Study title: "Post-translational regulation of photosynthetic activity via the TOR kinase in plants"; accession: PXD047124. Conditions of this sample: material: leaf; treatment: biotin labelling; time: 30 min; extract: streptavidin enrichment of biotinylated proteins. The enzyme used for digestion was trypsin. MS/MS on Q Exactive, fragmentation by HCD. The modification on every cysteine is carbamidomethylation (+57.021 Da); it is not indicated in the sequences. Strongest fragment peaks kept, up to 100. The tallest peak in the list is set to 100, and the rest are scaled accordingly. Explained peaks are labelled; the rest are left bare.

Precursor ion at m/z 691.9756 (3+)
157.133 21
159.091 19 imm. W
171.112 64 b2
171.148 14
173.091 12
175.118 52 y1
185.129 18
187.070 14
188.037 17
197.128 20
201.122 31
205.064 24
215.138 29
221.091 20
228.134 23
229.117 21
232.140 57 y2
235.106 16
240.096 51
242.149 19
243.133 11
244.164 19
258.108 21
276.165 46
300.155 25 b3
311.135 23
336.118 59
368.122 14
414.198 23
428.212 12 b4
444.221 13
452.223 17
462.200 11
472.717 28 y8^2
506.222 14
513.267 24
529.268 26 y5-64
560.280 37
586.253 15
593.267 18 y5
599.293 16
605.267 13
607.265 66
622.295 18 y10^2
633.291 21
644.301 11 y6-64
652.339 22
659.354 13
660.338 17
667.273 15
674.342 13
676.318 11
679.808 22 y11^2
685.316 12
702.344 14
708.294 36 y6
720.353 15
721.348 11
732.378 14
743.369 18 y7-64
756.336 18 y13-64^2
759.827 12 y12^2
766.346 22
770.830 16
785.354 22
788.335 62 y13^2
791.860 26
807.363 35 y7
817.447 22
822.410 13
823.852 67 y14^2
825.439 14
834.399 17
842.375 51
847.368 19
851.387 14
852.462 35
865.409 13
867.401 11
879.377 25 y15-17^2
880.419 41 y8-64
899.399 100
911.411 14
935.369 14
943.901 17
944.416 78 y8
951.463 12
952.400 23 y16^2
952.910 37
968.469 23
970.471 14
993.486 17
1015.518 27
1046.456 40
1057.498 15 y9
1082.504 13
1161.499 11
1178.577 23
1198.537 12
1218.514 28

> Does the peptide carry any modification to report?
Yes; oxidation on M15.

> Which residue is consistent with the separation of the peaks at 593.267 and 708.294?
Difference 115.027, in line with aspartate (D) (residue mass 115.027).

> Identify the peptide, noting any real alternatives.
#1 AVEQAGCDWIHVDVM(+15.99)DGR (99%)

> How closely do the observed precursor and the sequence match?
Theoretical m/z 691.9754; mass error +0.3 ppm.